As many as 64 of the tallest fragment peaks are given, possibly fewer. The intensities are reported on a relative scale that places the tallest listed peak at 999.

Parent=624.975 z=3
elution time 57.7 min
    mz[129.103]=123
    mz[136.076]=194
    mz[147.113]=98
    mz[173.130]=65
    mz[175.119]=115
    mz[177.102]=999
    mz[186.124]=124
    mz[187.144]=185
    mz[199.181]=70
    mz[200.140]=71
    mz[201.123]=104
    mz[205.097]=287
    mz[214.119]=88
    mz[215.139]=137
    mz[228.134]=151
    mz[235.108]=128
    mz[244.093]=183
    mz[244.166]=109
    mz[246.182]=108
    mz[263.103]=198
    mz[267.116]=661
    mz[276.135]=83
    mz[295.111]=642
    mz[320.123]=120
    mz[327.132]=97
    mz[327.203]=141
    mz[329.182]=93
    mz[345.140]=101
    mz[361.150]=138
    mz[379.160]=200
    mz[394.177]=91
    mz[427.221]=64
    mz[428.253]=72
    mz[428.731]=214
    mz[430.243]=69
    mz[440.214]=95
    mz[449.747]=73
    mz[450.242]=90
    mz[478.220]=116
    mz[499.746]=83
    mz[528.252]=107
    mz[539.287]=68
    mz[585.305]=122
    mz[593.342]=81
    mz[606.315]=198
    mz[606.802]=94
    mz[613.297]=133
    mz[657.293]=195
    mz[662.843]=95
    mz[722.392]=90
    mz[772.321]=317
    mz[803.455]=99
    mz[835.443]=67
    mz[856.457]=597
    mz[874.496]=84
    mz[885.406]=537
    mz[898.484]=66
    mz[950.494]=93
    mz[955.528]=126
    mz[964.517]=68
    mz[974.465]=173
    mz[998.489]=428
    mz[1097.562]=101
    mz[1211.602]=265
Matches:
#1 GFDQTINVILDESHER [0.99]
Modified residues: none
Chemical formula: C80H125N23O29
Monoisotopic mass: 1871.9014 Da
Matched intensity: 38%
Bonds covered: 11 of 15
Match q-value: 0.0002
Species: Psylliodes chrysocephalus
Neutral mass: 1871.903 Da
Residues the ladder does not order: G1-F2, Q4-T5, S13-E15
Fragment matches:
y1	175.119
a2	177.102
b2	205.097
b3	320.123
DQT-H2O internal	327.132
INV internal	327.203
TIN internal	329.182
DQT internal	345.140
TINV internal	428.253
y8^2+	499.746
y4	528.252
y5	657.293
y11^2+	662.843
y6	772.321
y7	885.406
y8	998.489
y9	1097.562
y10	1211.602

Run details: Species sampled: Psylliodes chrysocephalus. Recorded for this sample: material: whole body, adult females (pool of 4). Protease for the digest: trypsin. The mass spectrometer used was Q Exactive, with HCD as the fragmentation method.